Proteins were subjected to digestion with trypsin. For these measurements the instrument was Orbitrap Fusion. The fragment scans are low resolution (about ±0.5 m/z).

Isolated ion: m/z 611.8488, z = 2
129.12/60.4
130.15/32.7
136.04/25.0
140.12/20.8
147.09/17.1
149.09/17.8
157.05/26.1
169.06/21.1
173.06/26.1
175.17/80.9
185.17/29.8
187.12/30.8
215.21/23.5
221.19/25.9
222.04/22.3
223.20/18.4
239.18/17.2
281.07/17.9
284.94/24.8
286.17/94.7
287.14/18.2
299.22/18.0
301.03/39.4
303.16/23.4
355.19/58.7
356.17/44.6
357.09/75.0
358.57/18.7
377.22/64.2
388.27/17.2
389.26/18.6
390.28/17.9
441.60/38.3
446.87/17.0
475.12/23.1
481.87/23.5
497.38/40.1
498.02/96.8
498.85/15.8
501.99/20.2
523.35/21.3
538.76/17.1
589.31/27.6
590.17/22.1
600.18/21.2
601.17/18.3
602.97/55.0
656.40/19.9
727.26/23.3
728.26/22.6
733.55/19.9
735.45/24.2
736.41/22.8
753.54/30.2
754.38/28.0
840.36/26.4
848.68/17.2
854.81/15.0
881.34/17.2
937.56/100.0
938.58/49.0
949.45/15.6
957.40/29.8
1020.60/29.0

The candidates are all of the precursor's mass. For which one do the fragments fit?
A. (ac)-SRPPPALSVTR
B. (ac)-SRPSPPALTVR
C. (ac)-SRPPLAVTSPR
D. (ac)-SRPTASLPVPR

Answer: B ((ac)-SRPSPPALTVR).

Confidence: confident
Explained peaks:
  157.05 y1-H2O
  175.17 y1
  286.17 b2
  355.19 a3
  377.22 y7 2+
  602.97 p-H2O 2+
  656.40 y6
  735.45 b7
  753.54 y7
  937.56 y9
  938.58 y9 isotope
  949.45 b9
  1020.60 a10